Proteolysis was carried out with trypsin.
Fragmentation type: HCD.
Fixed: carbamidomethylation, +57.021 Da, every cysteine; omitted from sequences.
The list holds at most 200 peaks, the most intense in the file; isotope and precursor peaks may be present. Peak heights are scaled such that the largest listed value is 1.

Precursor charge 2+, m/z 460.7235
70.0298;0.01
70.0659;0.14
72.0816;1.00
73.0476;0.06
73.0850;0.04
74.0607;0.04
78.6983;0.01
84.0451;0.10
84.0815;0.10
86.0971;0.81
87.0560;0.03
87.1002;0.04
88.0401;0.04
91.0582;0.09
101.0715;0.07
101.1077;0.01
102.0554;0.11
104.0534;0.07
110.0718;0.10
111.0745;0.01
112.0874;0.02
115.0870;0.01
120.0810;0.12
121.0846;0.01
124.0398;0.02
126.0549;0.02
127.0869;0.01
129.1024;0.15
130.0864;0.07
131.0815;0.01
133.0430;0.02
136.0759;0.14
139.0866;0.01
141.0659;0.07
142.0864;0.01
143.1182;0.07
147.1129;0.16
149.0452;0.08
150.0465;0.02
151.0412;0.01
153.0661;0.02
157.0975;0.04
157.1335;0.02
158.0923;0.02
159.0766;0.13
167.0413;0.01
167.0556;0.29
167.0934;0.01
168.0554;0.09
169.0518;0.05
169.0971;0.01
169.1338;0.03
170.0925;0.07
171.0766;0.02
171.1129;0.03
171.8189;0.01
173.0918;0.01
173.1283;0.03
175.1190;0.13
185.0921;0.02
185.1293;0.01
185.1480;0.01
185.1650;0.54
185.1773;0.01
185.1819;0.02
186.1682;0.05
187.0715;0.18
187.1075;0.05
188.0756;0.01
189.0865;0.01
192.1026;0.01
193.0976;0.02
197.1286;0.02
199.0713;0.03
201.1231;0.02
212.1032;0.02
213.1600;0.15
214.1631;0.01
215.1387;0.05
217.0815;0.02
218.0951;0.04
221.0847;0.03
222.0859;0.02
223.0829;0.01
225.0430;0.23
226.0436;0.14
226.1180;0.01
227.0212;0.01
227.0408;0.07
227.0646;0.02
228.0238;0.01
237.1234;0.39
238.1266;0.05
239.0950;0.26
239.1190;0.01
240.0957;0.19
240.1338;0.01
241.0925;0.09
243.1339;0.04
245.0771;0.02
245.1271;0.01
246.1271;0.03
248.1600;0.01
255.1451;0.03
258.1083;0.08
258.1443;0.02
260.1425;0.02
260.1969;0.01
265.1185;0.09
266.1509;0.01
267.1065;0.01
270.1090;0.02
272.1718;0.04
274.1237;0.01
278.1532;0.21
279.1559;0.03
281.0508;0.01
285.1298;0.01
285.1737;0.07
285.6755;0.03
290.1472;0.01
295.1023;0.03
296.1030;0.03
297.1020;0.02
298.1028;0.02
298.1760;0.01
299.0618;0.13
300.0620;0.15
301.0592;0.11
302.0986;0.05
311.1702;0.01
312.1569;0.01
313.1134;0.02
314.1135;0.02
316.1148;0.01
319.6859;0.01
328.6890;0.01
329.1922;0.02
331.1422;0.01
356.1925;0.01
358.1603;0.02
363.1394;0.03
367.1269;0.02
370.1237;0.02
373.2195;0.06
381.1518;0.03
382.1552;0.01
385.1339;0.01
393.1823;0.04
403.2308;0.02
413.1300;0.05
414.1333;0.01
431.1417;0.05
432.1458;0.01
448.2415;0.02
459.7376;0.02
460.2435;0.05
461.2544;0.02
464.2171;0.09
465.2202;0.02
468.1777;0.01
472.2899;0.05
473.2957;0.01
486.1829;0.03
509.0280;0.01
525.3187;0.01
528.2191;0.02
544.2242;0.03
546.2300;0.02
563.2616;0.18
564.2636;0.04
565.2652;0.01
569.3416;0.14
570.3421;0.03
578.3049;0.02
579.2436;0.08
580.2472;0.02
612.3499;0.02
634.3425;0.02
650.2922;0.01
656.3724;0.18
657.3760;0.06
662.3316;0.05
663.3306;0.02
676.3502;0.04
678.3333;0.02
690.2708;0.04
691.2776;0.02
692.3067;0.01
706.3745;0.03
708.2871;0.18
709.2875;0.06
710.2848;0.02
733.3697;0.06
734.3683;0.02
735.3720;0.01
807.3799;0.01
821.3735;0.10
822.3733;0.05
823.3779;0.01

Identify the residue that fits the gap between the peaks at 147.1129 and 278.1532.
The interval measures 131.0403 and matches methionine (M), residue mass 131.0405.

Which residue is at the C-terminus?
Lysine [K].

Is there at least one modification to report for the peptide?
No, nothing to report.

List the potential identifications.
VLEDADMK
Match confidence: 99%

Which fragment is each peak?
immonium V	72.0816
immonium L/I	86.0971
a2+	185.1650
y2+	278.1532
y6+	708.2871
y1+	147.1129
y1-H2O+	129.1024
b2+	213.1600
immonium E	102.0554
immonium E-H2O	84.0451
immonium K-NH3	84.0815
y7+	821.3735
y4+	464.2171
y5+	579.2436
y1-NH3+	130.0864
immonium M	104.0534
y6+ iso1	709.2875
internal EDAD	431.1417
y7+ iso1	822.3733
internal DAD	302.0986
a2+ iso1	186.1682
immonium V iso1	73.0850
immonium D	88.0401
y3+	393.1823
immonium L/I iso1	87.1002
y6-H2O+	690.2708
y2+ iso1	279.1559
y2-H2O+	260.1425
internal EDA-H2O	298.1028
y5+ iso1	580.2472
y6+ iso2	710.2848
internal LED	358.1603
y4+ iso1	465.2202
y6-H2O+ iso1	691.2776
immonium K	101.1077
internal EDAD iso1	432.1458
internal EDA	316.1148
b2+ iso1	214.1631
y7+ iso2	823.3779
Further peaks fit a co-eluting peptide: TYSPVTPR [z=2] - y1+ 175.1190, b2+ 265.1185, y2+ 272.1718, y3+ 373.2195, y4+ 472.2899, y5+ 569.3416, y6+ 656.3724